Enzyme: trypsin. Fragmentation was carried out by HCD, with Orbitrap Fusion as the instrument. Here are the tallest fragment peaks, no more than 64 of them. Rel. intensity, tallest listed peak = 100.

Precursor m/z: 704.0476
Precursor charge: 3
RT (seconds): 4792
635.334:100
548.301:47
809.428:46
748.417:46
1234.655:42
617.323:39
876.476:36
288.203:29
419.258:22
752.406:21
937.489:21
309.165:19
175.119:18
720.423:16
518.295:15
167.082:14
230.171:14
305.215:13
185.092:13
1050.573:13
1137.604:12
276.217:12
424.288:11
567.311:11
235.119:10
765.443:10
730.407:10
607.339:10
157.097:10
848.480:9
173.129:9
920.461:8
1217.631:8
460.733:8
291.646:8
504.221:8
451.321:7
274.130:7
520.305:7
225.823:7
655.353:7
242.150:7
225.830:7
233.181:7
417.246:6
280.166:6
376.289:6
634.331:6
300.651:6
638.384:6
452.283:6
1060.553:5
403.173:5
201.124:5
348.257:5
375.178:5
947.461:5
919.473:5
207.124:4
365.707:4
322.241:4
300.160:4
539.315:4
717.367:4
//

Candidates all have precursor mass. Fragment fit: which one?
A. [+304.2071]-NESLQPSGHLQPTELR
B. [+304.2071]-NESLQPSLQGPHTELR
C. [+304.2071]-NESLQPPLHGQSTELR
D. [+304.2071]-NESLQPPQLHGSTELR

B

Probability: 99%
Assignments: 157.097 internal PS-CO | 167.082 internal PS-H2O | 173.129 internal SL-CO | 175.119 y1+ | 185.092 internal PS | 201.124 internal SL | 207.124 internal PH-CO | 235.119 internal PH | 242.150 internal LQ | 288.203 y2+ | 305.215 whole tag | 417.246 y3+ | 419.258 b1+ | 460.733 y8-NH3++ | 518.295 y4+ | 520.305 a2+ | 548.301 b2+ | 607.339 a3+ | 617.323 b3-H2O+ | 635.334 b3+ | 655.353 y5+ | 720.423 a4+ | 730.407 b4-H2O+ | 748.417 b4+ | 752.406 y6+ | 809.428 y7+ | 848.480 a5+ | 876.476 b5+ | 919.473 y8-H2O+ | 920.461 y8-NH3+ | 937.489 y8+ | 1050.573 y9+ | 1060.553 b7+ | 1137.604 y10+ | 1217.631 y11-NH3+ | 1234.655 y11+